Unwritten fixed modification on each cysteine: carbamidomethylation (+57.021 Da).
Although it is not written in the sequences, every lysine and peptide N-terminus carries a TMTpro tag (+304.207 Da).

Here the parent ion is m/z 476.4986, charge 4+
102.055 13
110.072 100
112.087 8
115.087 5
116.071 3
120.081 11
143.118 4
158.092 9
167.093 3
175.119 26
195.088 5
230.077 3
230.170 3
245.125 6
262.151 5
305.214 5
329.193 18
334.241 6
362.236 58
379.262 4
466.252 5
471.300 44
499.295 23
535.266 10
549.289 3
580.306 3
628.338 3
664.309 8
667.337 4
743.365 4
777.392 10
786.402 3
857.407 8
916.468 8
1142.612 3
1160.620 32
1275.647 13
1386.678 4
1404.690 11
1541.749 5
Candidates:
  GHEDGGIRLECISR	0.99
Mods: only the fixed ones; Elemental formula: C72[13C]7H132N24[15N]2O26S; Monoisotopic mass: 1901.9702 Da; Error: -2.6 ppm; Explained intensity: 85%; Backbone bonds with an ion: 10 of 13; Protein match: Butyrophilin subfamily 2 member A1 (BTN2A1, Q7KYR7); Position in protein: 155-168; Stretches of unproven order: I7-R8, C11-I12
Labelled peaks:
  102.06 E immonium
  110.07 H immonium
  112.09 R-NH3 immonium
  158.09 y1-NH3+
  175.12 y1+
  230.08 int. DGG
  245.13 y2-NH3+
  262.15 y2+
  305.21 intact tag
  334.24 a1+
  362.24 b1+
  471.30 a2+
  499.30 b2+
  535.27 y4+
  628.34 b3+
  664.31 y5+
  743.37 b4+
  777.39 y6+
  857.41 b6+
  916.47 y7-NH3+
  1142.61 y10-H2O+
  1160.62 y10+
  1275.65 y11+
  1386.68 y12-H2O+
  1404.69 y12+
  1541.75 y13+

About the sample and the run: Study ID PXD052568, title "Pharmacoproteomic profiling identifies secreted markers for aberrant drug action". Material from Homo sapiens was analysed. The study profiled the effects of 46 drugs and 8 tool compounds with different levels of liver-injury concern on the secretome of HepaRG hepatocyte-like cells, using TMT-based proteomics. Intracellular thermal proteome profiling was used to link dysregulated mechanisms to extracellular markers. Sample details: strain: HepaRG. Enzyme used for proteolysis: trypsin.